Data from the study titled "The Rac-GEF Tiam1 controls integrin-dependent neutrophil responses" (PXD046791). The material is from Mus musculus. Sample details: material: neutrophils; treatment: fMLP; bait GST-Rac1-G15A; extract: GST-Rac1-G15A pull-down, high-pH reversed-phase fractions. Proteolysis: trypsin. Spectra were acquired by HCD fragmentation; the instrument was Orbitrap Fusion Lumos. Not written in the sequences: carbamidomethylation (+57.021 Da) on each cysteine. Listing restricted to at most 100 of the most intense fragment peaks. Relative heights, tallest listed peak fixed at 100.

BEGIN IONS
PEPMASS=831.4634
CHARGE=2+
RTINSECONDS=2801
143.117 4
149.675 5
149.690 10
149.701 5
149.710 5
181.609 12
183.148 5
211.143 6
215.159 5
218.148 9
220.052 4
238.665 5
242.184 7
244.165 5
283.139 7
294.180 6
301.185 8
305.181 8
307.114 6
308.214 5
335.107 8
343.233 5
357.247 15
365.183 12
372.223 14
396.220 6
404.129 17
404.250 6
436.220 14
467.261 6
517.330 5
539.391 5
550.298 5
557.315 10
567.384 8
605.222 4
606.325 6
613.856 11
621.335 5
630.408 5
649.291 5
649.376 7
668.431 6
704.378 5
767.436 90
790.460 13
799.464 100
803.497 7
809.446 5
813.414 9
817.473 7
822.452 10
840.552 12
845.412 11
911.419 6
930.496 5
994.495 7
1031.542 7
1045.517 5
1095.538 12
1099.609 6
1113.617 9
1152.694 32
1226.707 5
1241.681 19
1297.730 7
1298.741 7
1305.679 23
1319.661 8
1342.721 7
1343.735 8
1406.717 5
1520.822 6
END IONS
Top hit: K[Methyl]LTPITYPQGLAM[Oxidation]AK
Est. probability: 85%
Competing matches: none
Molecular formula: C76H128N18O21S
Bond coverage: 9 of 14
Source protein: Ras-related C3 botulinum toxin substrate 1 (Rac1, P63001)
Protein's organism: Mus musculus
Neutral mass: 1660.912 Da
Fragment matches: 218.15 [y2], 283.14 [int(PQG)], 301.19 [y3-CH4SO], 357.25 [b3], 365.18 [y3], 372.22 [y4-CH4SO], 396.22 [int(PQGL)], 436.22 [y4], 467.26 [int(PQGLA)], 539.39 [a5], 557.32 [b10(2+)], 567.38 [b5], 606.33 [y6], 613.86 [b11(2+)], 649.38 [b12(2+)], 668.43 [b6], 767.44 [y8-CH4SO], 799.46 [p-CH4SO(2+)], 822.45 [p-H2O(2+)], 930.50 [y9-CH4SO], 994.50 [y9], 1031.54 [y10-CH4SO], 1095.54 [y10], 1113.62 [b10], 1226.71 [b11], 1241.68 [y12-CH4SO], 1297.73 [b12], 1298.74 [b12 M+1], 1305.68 [y12], 1342.72 [y13-CH4SO], 1343.74 [y13-CH4SO M+1], 1406.72 [y13]